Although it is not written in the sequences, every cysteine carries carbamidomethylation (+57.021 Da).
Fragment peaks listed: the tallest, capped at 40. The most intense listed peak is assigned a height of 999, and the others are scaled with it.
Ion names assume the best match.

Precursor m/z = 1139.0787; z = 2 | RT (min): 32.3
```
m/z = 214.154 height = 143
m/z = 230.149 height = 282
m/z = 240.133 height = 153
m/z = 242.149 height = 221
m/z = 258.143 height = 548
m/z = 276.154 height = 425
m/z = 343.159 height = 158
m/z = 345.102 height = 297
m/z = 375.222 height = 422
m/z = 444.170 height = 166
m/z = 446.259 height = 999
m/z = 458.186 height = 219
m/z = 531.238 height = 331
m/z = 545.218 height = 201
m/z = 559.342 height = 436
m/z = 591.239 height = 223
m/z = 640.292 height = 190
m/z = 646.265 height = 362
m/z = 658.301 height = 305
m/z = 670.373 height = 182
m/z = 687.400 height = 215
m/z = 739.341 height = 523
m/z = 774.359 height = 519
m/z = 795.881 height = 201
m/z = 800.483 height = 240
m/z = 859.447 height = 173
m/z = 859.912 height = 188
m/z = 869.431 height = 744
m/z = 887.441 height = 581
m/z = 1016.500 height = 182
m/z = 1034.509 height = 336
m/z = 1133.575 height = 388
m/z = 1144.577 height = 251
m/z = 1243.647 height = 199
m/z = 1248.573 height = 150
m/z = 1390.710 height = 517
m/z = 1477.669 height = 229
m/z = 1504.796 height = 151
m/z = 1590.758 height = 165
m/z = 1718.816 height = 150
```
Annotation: y2 +EK (276.154); y3 +V (375.222); y4 +A (446.259); y5 +I (559.342); y6 +Q (687.400); y7 +I (800.483); y10 +DND (1144.577); y11 +V (1243.647); y12 +F (1390.710); b2 +TK (230.149); b5 +GED (531.238); b6 +D (646.265); b7 +K (774.359); b8 +I (887.441); b9 +F (1034.509); b10 +V (1133.575); b13 +DND (1477.669); b13++ (739.341); b14 +I (1590.758); b14++ (795.881); b15 +Q (1718.816); b15++ (859.912); y2-H2O (258.143); y6-NH3 (670.373); b8-H2O (869.431); b9-H2O (1016.500); a8 (859.447); internal IQ-CO (214.154); internal IQ (242.149); internal NDI (343.159); internal DND (345.102); internal VDND (444.170); internal DNDI (458.186)
Top hit: TKGEDDKIFVDNDIQIAVEK [high]
Modifications: none
Monoisotopic mass: 2276.1536 Da
Matched intensity: 89%
Backbone bonds with an ion: 13 of 19
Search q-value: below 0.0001
Protein: Iron-sulfur cluster assembly accessory protein (Fjoh_1185, A5FKQ9)
Position in protein: 49-68
Neutral mass: 2276.143 Da
Residues whose order the peaks leave open: T1-K2, G3-D5, D11-D13, E19-K20

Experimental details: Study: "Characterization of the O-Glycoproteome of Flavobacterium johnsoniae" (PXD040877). Derived from Flavobacterium johnsoniae UW101. The sample: strain: UW101; material: soluble fraction; extract: SDS-PAGE gel bands, trypsin digest. Proteins were proteolysed with trypsin. The spectra were recorded on Orbitrap Fusion Lumos.